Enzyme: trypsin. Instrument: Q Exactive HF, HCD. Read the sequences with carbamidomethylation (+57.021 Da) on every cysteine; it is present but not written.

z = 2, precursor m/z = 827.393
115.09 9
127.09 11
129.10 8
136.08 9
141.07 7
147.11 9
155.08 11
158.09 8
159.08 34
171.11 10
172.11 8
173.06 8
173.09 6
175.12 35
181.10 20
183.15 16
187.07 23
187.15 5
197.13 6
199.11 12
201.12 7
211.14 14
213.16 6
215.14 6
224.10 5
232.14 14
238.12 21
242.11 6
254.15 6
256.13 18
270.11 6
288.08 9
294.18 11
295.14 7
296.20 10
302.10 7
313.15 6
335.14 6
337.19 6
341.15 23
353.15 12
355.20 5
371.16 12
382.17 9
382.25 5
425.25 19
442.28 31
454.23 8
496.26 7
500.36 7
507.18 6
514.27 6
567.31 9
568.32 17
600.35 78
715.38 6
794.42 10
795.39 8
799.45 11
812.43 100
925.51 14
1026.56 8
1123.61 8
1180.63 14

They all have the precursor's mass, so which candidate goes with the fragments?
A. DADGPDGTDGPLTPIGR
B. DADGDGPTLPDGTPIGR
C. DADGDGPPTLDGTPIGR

Choice B, DADGDGPTLPDGTPIGR. Matched b and y ions: 7 for A, 12 for B and 10 for C.

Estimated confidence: confident
Assigned peaks: 175.12 y1; 232.14 y2; 442.28 y4; 600.35 y6; 715.38 y7; 812.43 y8; 925.51 y9; 1026.56 y10; 1123.61 y11; 1180.63 y12; 187.07 b2; 302.10 b3; 158.09 y1-NH3; 425.25 y4-NH3; 794.42 y8-H2O; 795.39 y8-NH3; 159.08 a2; 127.09 GP-CO internal; 155.08 GP internal; 171.11 IG internal; 173.06 DG internal; 181.10 PT-H2O internal; 183.15 LP-CO internal; 187.15 TL-CO internal; 197.13 TL-H2O internal; 199.11 PT internal; 211.14 LP internal; 215.14 TL internal; 238.12 GPT-H2O internal; 256.13 GPT internal; 270.11 DGP internal; 288.08 DGD internal; 371.16 DGPT internal